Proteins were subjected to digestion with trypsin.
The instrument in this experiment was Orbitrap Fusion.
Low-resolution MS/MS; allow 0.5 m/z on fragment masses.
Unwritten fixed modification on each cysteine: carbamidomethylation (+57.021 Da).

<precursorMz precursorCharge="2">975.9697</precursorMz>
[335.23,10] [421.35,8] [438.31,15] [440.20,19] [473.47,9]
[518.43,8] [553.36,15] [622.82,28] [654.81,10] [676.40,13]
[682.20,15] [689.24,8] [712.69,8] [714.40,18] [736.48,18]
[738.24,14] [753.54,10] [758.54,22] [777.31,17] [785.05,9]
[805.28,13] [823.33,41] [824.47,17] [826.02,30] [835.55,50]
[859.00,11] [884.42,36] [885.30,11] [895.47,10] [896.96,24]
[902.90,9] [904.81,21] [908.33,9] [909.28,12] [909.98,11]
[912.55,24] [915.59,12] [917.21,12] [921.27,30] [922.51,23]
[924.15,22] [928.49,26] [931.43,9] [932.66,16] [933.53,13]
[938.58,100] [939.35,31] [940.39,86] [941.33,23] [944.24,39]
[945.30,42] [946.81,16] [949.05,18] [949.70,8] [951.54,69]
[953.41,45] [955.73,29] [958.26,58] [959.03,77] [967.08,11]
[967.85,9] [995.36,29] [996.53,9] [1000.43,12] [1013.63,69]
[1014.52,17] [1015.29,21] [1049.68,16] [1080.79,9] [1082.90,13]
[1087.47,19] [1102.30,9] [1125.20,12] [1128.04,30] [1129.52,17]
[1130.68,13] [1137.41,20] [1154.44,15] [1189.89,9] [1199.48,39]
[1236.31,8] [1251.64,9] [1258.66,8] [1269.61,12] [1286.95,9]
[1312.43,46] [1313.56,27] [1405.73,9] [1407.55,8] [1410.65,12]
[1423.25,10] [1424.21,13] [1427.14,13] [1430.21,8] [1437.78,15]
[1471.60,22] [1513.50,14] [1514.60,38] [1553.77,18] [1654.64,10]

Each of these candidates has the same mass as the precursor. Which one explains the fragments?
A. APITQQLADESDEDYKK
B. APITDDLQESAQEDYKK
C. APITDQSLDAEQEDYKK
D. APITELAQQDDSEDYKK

Option A, APITQQLADESDEDYKK. In terms of matched b and y ions, the counts are 17 for A, 9 for B, 13 for C and 11 for D.

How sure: confident, 99%
Assignments: b9 at 938.58 | y16++ at 940.39 | y8 at 1013.63 | y14++ at 835.55 | y11 at 1312.43 | b8 at 823.33 | y10 at 1199.48 | y7 at 884.42 | y8-H2O at 995.36 | y11 isotope at 1313.56 | b8 isotope at 824.47 | y8 isotope at 1014.52 | b11 at 1154.44 | y4 at 553.36 | y5 at 682.20 | y3 at 438.31 | b14 at 1513.50 | b12 at 1269.61 | p-H2O++ at 967.08 | y7 isotope at 885.30 | b12-H2O at 1251.64 | y8-H2O isotope at 996.53 | y13++ at 785.05